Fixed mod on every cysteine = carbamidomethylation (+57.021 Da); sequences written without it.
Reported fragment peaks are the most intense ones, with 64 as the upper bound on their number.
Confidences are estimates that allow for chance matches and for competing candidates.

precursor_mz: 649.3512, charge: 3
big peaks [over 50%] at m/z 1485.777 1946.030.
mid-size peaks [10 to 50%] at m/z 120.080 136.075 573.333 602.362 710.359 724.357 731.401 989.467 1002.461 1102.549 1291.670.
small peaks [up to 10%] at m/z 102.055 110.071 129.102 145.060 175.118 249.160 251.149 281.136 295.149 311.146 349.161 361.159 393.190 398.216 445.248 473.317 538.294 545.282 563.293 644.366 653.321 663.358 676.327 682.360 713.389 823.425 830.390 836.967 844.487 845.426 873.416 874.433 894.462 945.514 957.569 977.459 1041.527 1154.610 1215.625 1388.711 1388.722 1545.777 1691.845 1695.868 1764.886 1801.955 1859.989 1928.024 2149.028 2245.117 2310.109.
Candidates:
#1 SGETVRLMDLLEEGLKR | high, 99%
Theoretical neutral mass: 1945.0303 Da
Share of listed intensity explained: 34%
Protein match: Arginine--tRNA ligase, cytoplasmic (Rars1, Q9D0I9)
Measured neutral mass: 1945.032 Da
Stretches of unproven order: S1-G2, T4-M8, G14-K16
Peak identities: 175.118 = y1, 473.317 = y4, 602.362 = y5, 731.401 = y6, 844.487 = y7, 957.569 = y8, 836.967 = y14^2+, 1801.955 = y15, 145.060 = b2, 874.433 = b8, 989.467 = b9, 1102.549 = b10, 1215.625 = b11, 713.389 = y6-H2O, 1946.030 = precursor, 102.055 = imm(E)

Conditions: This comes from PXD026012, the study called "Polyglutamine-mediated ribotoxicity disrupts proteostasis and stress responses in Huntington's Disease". Organisms in this study: Homo sapiens and Mus musculus. The enzyme used for digestion was trypsin. Fragment peaks have been charge-reduced to 1+ wherever their charge could be determined.